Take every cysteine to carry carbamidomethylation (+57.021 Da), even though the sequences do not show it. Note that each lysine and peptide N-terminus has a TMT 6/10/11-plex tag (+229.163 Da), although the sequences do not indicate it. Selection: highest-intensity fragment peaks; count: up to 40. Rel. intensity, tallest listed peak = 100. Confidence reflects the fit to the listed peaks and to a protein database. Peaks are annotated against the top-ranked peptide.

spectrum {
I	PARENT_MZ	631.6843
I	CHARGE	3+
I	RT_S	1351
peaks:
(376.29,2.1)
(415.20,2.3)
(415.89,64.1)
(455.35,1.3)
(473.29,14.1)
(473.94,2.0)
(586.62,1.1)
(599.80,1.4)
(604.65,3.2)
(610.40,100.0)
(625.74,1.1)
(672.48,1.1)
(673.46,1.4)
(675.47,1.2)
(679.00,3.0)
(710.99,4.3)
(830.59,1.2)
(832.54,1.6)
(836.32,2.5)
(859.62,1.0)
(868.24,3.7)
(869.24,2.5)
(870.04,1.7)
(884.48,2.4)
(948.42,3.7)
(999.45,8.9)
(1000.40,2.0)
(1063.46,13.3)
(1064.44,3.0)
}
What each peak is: {"376.29": "y(1)", "830.59": "y(3)", "415.89": "y(3)^2", "604.65": "y(6)^2", "710.99": "y(8)^2", "473.29": "b(3)", "948.42": "b(7)", "1063.46": "b(8)", "1064.44": "b(8)+i"}
Proposed peptide: AGDVNM[+15.9949]DDPKK
P(correct): 99%
Formula: C72[13C]12H140N17[15N]3O26S
Precursor mass error: +1.5 ppm
Intensity explained: 43%
Backbone bonds with an ion: 5 of 10
Source protein: G2 and S phase-expressed protein 1 (GTSE1, Q9NYZ3)
Location: 15-25
Taxon: Homo sapiens
Observed mass: 1892.031 Da
Stretches of unproven order: A1-D3, V4-N5, M6-D7, P9-K10

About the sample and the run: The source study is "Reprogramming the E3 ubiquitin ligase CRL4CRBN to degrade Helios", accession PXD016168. The sample is from Homo sapiens. Sample details: run type: fraction series; strain: Jurkat; material: cells; health: T-cell acute lymphoblastic leukemia cell line; time: 4 hours; tmt channels: vehicle (DMSO) x3, ALV1 1 µM, ALV2 1 µM; fraction: 7. Digestion enzyme: trypsin. Setup: Orbitrap Fusion Lumos, CID. The fragment scans are low resolution (about ±0.5 m/z).